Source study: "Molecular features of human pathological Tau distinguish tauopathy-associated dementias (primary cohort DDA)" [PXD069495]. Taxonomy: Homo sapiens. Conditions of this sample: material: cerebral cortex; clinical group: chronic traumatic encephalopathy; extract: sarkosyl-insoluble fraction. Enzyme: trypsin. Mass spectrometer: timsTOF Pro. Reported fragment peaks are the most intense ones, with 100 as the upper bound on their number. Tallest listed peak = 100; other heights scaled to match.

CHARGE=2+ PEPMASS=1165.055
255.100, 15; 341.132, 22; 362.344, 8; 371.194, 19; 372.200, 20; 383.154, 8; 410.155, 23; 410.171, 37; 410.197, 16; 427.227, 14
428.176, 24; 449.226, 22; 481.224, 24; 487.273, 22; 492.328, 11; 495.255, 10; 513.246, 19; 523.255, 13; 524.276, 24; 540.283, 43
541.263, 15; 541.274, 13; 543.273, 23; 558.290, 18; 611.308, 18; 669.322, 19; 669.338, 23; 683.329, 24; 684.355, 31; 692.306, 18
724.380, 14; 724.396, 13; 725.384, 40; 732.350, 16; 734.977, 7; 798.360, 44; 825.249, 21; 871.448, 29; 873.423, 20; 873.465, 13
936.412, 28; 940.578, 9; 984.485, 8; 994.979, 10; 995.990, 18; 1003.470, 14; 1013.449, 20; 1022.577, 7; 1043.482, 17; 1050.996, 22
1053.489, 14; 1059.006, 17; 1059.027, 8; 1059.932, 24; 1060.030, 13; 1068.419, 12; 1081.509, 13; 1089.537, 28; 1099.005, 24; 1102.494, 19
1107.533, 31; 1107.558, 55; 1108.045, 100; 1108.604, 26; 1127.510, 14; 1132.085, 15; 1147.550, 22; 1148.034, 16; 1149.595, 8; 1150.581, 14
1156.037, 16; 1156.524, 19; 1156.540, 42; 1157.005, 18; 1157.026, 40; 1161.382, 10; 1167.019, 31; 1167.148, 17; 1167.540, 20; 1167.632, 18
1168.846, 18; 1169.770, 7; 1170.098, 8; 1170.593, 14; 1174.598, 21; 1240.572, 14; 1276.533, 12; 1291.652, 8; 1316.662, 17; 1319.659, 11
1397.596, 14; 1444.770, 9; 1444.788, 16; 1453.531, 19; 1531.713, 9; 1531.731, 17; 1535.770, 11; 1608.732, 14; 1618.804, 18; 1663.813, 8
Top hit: DPQSIQESQNLSMFLANHNR (almost certain)
Chemical formula: C97H153N31O34S | Matched intensity: 26% | Backbone bonds with an ion: 13 of 19 | Source protein: Cytoplasmic FMR1-interacting protein 2 (CYFIP2, Q96F07) | Residues: 200-219 | Species: Homo sapiens | Peptide ends: one end was not made by the enzyme | Order not shown by the fragments: S8-Q9, S12-M13, A16-R20
Matched peaks:
- 371.194: int IQE
- 410.171: b(4)-H2O
- 428.176: b(4)
- 523.255: b(5)-H2O
- 541.263: b(5)
- 611.308: y(5)
- 669.322: b(6)
- 683.329: int PQSIQE
- 724.380: y(6)
- 798.360: b(7)
- 871.448: y(7)
- 994.979: y(17) 2+
- 1013.449: b(9)
- 1059.006: y(18) 2+
- 1089.537: y(9)
- 1099.005: y(19)-NH3 2+
- 1107.533: y(19) 2+
- 1127.510: b(10)
- 1156.037: p-H2O 2+
- 1156.540: p-NH3 2+
- 1240.572: b(11)
- 1316.662: y(11)
- 1531.731: y(13)